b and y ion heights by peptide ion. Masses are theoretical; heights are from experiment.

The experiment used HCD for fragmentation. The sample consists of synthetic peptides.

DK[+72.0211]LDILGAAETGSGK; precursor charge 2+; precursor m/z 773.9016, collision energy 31
	147.1128 : 139 [y1]
	204.1343 : 71 [y2]
	291.1663 : 71 [y3]
	316.1503 : 1000 [b2]
	348.1878 : 164 [y4]
	389.1905 : 10 [y9++]
	414.2291 : 17 [b7++]
	429.2344 : 426 [b3]
	445.7325 : 11 [y10++]
	449.2354 : 233 [y5]
	502.2746 : 1 [y11++]
	544.2613 : 543 [b4]
	578.2780 : 157 [y6]
	600.3113 : 5 [b11++]
	616.3301 : 53 [y13++]
	628.8221 : 9 [b12++]
	649.3151 : 274 [y7]
	657.3454 : 201 [b5]
	716.3881 : 6 [y14++]
	720.3522 : 127 [y8]
	770.4294 : 29 [b6]
	777.3737 : 706 [y9]
	827.4509 : 21 [b7]
	890.4578 : 625 [y10]
	898.4880 : 22 [b8]
	969.5251 : 2 [b9]
	1003.5419 : 153 [y11]
	1118.5688 : 270 [y12]
	1231.6528 : 256 [y13]

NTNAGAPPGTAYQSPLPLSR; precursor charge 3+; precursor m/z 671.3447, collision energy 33
	175.1190 : 244 [y1]
	216.0979 : 302 [b2]
	236.6475 : 57 [y4++]
	262.1510 : 53 [y2]
	330.1408 : 53 [b3]
	341.7159 : 28 [y6++]
	375.2350 : 27 [y3]
	401.1779 : 87 [b4]
	458.1994 : 37 [b5]
	472.2878 : 478 [y4]
	529.2365 : 157 [b6]
	585.3719 : 51 [y5]
	626.2892 : 26 [b7]
	682.4246 : 1000 [y6]
	693.8724 : 84 [y13++]
	742.3988 : 681 [y14++]
	769.4567 : 856 [y7]
	780.3635 : 23 [b9]
	881.4112 : 44 [b10]
	897.5153 : 378 [y8]
	952.4483 : 112 [b11]
	1060.5786 : 208 [y9]
	1131.6157 : 104 [y10]
	1289.6848 : 43 [y12]
	1386.7375 : 104 [y13]
	1483.7904 : 34 [y14]

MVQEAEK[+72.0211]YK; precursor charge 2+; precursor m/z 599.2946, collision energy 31
	147.1128 : 340 [y1]
	231.1162 : 814 [b2]
	310.1761 : 486 [y2]
	320.1711 : 15 [y4++]
	355.6896 : 65 [y5++]
	359.1747 : 281 [b3]
	420.2109 : 8 [y6++]
	484.2402 : 78 [y7++]
	488.2173 : 84 [b4]
	510.2922 : 605 [y3]
	533.7744 : 27 [y8++]
	559.2545 : 27 [b5]
	639.3348 : 418 [y4]
	688.2971 : 12 [b6]
	710.3719 : 878 [y5]
	839.4146 : 975 [y6]
	888.4131 : 9 [b7]
	967.4731 : 1000 [y7]
	1051.4764 : 11 [b8]
	1066.5415 : 216 [y8]

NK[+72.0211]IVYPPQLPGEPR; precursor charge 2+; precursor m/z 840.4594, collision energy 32
	175.1190 : 298 [y1]
	272.1717 : 246 [y2]
	315.1663 : 1000 [b2]
	428.2504 : 465 [b3]
	442.7475 : 7 [b7++]
	447.2456 : 31 [y8++]
	458.2358 : 30 [y4]
	495.7720 : 95 [y9++]
	527.3188 : 148 [b4]
	555.2885 : 103 [y5]
	577.3036 : 80 [y10++]
	668.3726 : 22 [y6]
	690.3821 : 41 [b5]
	753.4036 : 17 [b13++]
	884.4876 : 4 [b7]
	893.4839 : 76 [y8]
	990.5367 : 821 [y9]
	1125.6302 : 44 [b9]
	1153.6000 : 329 [y10]
	1252.6685 : 195 [y11]
	1365.7526 : 97 [y12]

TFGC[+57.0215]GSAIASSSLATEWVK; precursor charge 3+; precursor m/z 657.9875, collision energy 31
	147.1128 : 966 [y1]
	246.1812 : 341 [y2]
	249.1234 : 367 [b2]
	306.1448 : 176 [b3]
	367.1976 : 96 [y6++]
	432.2605 : 158 [y3]
	466.1755 : 21 [b4]
	554.2877 : 46 [y10++]
	561.3031 : 133 [y4]
	662.3508 : 473 [y5]
	681.2661 : 268 [b7]
	725.3828 : 118 [y14++]
	733.3879 : 1000 [y6]
	794.3502 : 129 [b8]
	846.4720 : 173 [y7]
	933.5040 : 287 [y8]
	952.4193 : 37 [b10]
	1107.5681 : 59 [y10]